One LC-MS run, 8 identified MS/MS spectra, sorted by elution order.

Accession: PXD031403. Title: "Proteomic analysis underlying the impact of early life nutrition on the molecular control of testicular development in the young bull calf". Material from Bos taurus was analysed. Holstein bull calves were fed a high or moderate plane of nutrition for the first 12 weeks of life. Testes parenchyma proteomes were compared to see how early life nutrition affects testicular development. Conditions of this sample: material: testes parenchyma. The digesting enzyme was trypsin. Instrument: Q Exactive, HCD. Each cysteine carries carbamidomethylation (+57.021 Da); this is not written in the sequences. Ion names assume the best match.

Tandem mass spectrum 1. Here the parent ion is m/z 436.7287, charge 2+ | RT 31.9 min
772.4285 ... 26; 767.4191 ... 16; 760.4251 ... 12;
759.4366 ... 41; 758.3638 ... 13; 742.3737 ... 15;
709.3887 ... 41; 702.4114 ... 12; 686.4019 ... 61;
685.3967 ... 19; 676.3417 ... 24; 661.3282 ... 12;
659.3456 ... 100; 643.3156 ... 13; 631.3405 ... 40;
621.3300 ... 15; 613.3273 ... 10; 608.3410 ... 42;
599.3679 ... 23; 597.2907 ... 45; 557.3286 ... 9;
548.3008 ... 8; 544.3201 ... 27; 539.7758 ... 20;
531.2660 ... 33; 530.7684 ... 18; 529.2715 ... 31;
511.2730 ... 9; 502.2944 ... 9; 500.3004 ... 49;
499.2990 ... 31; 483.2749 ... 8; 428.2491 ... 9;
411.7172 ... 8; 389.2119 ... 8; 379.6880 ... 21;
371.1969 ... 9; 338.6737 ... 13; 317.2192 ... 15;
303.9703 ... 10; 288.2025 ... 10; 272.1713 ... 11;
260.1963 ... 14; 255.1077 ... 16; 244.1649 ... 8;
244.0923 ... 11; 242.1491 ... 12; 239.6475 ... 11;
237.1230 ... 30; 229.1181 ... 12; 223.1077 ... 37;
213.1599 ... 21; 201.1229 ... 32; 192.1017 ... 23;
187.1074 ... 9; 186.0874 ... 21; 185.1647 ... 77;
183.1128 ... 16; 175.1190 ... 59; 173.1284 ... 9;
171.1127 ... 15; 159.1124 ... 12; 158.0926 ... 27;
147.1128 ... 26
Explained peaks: [(608.3410, "y5"), (709.3887, "y6"), (237.1230, "a2"), (147.1128, "y1"), (317.2192, "y3"), (260.1963, "y2"), (428.2491, "y4-NH3")]
Match: YTYQGLK - 0.90
Source protein: Signal transducer and activator of transcription (STAT2, E1B8Z4)
Measured neutral mass: 871.443 Da

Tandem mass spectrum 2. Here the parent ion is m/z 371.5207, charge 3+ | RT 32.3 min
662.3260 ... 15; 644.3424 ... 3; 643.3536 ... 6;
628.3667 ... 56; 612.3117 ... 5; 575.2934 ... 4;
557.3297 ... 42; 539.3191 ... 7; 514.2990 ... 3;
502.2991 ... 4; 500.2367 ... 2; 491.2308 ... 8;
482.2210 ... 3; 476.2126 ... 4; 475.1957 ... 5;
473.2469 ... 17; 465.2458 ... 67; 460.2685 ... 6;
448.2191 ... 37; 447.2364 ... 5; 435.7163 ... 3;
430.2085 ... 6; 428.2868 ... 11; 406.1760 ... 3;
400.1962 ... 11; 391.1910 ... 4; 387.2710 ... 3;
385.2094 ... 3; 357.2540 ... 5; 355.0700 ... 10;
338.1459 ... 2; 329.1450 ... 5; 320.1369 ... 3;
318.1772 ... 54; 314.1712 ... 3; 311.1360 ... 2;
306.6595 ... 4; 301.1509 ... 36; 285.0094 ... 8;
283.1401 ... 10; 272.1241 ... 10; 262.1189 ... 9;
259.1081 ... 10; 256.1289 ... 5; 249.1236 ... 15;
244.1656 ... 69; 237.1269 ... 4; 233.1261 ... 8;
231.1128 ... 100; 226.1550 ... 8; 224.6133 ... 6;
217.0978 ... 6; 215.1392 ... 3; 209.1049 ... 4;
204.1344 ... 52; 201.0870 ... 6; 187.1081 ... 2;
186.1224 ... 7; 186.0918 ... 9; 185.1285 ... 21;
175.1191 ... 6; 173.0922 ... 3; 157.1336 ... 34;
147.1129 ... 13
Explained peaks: [(662.3260, "y5"), (400.1962, "y6(2+)"), (491.2308, "y8-H2O(2+)"), (460.2685, "y3"), (175.1191, "y1"), (391.1910, "y6-H2O(2+)"), (575.2934, "y4"), (435.7163, "y7(2+)"), (215.1392, "a2"), (314.1712, "b3"), (500.2367, "y8(2+)")]
Match: LEAHSDWVR - 0.90
Source protein: Protein SEC13 homolog (SEC13, Q3ZCC9)
Measured neutral mass: 1111.540 Da
Probably co-isolated: LAEALPK (2+, m/z 371.23): y1 147.1129, b2 185.1285, y2 244.1656, b4 385.2094, y4 428.2868, y5 557.3297, y6 628.3667

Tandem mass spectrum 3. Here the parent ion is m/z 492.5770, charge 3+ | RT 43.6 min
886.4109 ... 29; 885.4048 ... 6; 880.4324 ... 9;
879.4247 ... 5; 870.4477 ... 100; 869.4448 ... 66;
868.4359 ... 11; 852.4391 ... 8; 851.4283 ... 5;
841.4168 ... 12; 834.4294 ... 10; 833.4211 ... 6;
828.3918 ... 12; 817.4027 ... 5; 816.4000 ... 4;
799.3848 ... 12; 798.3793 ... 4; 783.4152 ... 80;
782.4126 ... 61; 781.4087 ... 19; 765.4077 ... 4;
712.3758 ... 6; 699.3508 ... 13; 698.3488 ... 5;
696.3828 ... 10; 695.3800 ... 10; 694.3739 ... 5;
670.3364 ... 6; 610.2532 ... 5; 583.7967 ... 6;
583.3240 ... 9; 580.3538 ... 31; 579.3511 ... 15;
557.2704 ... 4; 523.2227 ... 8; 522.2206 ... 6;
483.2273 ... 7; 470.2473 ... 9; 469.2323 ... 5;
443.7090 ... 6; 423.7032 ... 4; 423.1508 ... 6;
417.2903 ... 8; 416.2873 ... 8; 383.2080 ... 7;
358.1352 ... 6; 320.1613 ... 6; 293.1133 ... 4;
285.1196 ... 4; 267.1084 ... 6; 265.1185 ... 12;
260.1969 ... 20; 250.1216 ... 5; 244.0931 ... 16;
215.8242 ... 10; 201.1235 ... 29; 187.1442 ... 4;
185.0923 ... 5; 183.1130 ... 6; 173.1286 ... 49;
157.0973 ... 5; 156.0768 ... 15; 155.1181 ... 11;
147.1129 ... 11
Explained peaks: [(265.1185, "a2"), (841.4168, "y7"), (470.2473, "y4"), (522.2206, "b4"), (712.3758, "y6"), (583.7967, "y10-NH3(2+)"), (293.1133, "b2")]
Match: YEQTIEELSHAR - 0.90
Source protein: Thyroid hormone receptor interactor 11 (TRIP11, A0A3Q1MQ84)
Measured neutral mass: 1474.709 Da

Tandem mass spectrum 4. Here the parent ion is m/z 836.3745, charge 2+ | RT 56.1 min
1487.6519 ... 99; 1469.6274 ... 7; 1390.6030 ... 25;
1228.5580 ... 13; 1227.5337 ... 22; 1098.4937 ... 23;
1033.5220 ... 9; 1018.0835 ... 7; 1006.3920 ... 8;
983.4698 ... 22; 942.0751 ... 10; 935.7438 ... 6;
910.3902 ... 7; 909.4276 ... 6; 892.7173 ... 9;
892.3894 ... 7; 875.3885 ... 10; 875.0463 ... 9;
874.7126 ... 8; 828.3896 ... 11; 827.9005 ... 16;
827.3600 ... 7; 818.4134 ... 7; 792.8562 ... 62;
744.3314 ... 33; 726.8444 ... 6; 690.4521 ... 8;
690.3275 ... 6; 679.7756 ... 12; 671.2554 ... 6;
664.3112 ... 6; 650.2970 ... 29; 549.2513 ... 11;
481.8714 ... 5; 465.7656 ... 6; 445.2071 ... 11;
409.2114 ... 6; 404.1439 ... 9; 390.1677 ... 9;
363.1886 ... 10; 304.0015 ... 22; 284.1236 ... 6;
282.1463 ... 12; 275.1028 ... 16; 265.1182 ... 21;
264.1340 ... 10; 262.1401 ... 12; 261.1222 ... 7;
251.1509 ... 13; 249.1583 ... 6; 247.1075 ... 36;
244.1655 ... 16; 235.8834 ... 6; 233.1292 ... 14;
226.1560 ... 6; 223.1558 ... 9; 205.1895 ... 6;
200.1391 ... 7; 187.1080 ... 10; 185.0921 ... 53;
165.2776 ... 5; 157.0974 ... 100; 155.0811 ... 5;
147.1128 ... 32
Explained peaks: [(157.0974, "a2"), (1487.6519, "y13"), (792.8562, "y14(2+)"), (185.0921, "b2"), (744.3314, "y13(2+)"), (147.1128, "y1"), (650.2970, "y6"), (1390.6030, "y12"), (1098.4937, "y10"), (983.4698, "y9"), (1227.5337, "y11"), (233.1292, "PY-CO internal"), (282.1463, "b3"), (445.2071, "b4"), (549.2513, "y5"), (187.1080, "SV internal"), (363.1886, "y3"), (264.1340, "b3-H2O"), (390.1677, "PYE internal"), (1469.6274, "y13-H2O"), (261.1222, "PY internal"), (827.3600, "prec-H2O(2+)")]
Match: SPPYEDFSVTGESEK - 0.99
Source protein: Microtubule associated protein 1A (MAP1A, A0A3Q1M9Z4)
Measured neutral mass: 1670.734 Da

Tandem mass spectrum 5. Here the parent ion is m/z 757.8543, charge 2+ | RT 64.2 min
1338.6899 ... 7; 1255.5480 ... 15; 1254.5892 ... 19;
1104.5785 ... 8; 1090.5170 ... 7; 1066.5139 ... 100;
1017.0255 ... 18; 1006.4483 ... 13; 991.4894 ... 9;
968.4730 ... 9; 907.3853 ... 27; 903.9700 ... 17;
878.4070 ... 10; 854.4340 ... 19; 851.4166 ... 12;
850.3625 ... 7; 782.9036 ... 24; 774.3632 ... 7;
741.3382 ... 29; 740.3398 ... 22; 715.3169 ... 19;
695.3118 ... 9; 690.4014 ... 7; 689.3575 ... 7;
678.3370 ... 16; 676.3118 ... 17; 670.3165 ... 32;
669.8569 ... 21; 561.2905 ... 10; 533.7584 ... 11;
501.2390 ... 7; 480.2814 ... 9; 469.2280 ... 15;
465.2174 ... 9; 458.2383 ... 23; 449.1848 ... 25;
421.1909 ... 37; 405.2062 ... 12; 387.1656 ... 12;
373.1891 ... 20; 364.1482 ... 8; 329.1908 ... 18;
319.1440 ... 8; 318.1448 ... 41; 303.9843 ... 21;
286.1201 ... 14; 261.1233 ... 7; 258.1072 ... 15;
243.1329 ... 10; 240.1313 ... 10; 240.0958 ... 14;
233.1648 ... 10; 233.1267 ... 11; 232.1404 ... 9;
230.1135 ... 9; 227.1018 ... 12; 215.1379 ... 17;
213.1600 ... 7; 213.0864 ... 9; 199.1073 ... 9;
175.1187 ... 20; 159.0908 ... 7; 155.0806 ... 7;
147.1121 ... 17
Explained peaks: [(1066.5139, "y10"), (318.1448, "b3"), (421.1909, "a4"), (670.3165, "y6"), (741.3382, "y7"), (449.1848, "b4"), (458.2383, "y4"), (175.1187, "y1"), (1254.5892, "y12"), (854.4340, "y8"), (329.1908, "y3"), (676.3118, "y13(2+)"), (286.1201, "PGM internal"), (233.1267, "a2"), (533.7584, "y10(2+)"), (232.1404, "y2"), (261.1233, "b2")]
Match: YPGMPDLAPDEPGR - 0.99
Source protein: Paraoxonase (PON3, Q1JQD3)
Measured neutral mass: 1513.694 Da
Probably co-isolated: TDFFVGGEEGMAEK (2+, m/z 758.84): y1 147.1121, b3 364.1482, y8 850.3625, y9 907.3853, y10 1006.4483

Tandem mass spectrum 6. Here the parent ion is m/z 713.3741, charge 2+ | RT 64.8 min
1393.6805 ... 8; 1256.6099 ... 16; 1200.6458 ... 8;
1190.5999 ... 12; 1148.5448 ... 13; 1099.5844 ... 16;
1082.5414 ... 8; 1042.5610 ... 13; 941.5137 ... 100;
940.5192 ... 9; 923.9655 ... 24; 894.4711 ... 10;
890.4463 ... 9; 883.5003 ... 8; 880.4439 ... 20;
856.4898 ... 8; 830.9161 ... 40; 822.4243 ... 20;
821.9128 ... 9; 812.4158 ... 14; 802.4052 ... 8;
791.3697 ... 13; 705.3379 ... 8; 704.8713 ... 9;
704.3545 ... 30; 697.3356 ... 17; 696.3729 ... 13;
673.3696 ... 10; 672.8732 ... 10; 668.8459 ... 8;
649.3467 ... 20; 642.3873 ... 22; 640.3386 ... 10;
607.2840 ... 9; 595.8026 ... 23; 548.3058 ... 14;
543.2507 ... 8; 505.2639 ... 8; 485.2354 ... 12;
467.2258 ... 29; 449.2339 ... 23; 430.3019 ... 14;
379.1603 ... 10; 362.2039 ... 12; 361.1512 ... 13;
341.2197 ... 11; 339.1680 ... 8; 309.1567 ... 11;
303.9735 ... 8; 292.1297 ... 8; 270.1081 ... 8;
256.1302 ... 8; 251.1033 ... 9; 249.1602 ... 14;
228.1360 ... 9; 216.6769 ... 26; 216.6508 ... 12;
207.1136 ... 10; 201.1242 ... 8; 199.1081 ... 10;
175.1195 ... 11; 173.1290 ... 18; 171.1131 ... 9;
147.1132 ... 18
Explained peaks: [(941.5137, "y9"), (467.2258, "b6-H2O"), (642.3873, "y6"), (649.3467, "y13(2+)"), (147.1132, "y1"), (1099.5844, "y11"), (430.3019, "y4"), (1148.5448, "b13-H2O"), (1042.5610, "y10"), (485.2354, "b6"), (309.1567, "b4-H2O"), (640.3386, "y13-H2O(2+)"), (668.8459, "y14-H2O(2+)"), (256.1302, "GPT internal")]
Match: AGPTGTPMAPDLGLK - 0.99
Source protein: SURP and G-patch domain-containing protein 1 (SUGP1, A4FV64)
Measured neutral mass: 1424.734 Da
Probably co-isolated: GAYSVGPLHSDLEYTVSSQK (3+, m/z 713.35): b3 292.1297, y3 362.2039, b4 379.1603, y4 449.2339, y5 548.3058, y7 812.4158, y11 1256.6099

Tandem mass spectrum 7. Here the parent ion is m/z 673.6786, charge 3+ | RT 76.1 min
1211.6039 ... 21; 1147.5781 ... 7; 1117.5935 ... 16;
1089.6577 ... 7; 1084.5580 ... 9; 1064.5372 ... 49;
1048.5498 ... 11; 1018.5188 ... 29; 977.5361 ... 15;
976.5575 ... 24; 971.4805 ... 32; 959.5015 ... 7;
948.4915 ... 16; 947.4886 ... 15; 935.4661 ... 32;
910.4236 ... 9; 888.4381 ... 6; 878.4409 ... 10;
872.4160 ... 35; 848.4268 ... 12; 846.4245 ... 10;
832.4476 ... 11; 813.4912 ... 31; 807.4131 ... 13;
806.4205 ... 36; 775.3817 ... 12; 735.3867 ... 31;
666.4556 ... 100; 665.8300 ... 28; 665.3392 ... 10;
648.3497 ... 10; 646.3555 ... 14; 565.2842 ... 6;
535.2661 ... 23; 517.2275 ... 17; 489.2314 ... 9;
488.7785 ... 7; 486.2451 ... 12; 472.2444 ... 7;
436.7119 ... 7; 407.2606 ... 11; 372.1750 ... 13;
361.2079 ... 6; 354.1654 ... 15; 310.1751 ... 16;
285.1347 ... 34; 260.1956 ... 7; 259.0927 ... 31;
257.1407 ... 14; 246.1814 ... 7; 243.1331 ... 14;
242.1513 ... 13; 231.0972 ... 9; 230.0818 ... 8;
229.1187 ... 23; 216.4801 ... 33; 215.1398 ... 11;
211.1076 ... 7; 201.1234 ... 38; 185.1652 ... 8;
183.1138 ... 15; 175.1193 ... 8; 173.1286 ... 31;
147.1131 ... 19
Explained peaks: [(806.4205, "y7"), (872.4160, "b7"), (971.4805, "b8"), (935.4661, "y8"), (735.3867, "y6"), (535.2661, "y4"), (257.1407, "b4(2+)"), (486.2451, "b8(2+)"), (1048.5498, "y9"), (648.3497, "y5"), (1084.5580, "b9"), (175.1193, "y1"), (211.1076, "b2-NH3"), (436.7119, "b7(2+)")]
Match: VQREETEVLEASLCSLR - 0.99
Source protein: Rab GTPase-binding effector protein 2 (RABEP2, A4FUG8)
Measured neutral mass: 2018.014 Da
Probably co-isolated: EVVADSVWVDVK (2+, m/z 673.35): y1 147.1131, b2 229.1187, y2 246.1814, y3 361.2079, y5 646.3555, y8 947.4886, y9 1018.5188, y10 1117.5935

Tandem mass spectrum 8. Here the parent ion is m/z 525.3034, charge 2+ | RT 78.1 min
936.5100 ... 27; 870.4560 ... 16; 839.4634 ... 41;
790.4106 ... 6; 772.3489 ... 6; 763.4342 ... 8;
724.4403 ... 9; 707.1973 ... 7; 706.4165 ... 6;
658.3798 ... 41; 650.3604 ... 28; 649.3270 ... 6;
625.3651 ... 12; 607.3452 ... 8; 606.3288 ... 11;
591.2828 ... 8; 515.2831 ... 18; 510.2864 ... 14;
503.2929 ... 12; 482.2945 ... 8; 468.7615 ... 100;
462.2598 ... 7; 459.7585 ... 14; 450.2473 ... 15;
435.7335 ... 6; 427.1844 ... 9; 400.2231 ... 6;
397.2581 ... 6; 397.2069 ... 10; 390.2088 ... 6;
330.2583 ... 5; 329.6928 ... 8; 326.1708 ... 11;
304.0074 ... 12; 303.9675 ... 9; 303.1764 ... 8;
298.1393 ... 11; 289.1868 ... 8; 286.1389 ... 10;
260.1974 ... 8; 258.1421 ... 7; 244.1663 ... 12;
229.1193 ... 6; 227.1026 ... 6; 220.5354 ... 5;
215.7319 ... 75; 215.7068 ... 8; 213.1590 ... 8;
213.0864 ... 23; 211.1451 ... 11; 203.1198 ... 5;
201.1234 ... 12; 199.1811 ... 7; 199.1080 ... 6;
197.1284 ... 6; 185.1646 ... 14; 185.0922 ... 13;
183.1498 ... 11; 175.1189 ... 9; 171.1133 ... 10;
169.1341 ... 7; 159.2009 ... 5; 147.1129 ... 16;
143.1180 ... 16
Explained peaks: [(147.1129, "y1"), (201.1234, "a2"), (625.3651, "y5"), (326.1708, "b3"), (724.4403, "y6"), (260.1974, "y2"), (229.1193, "b2"), (397.2581, "y3"), (790.4106, "b7"), (706.4165, "y6-H2O")]
Match: DIPVDLHLK - 0.90
Source protein: Bardet-Biedl syndrome 2 protein homolog (BBS2, Q32L13)
Measured neutral mass: 1048.592 Da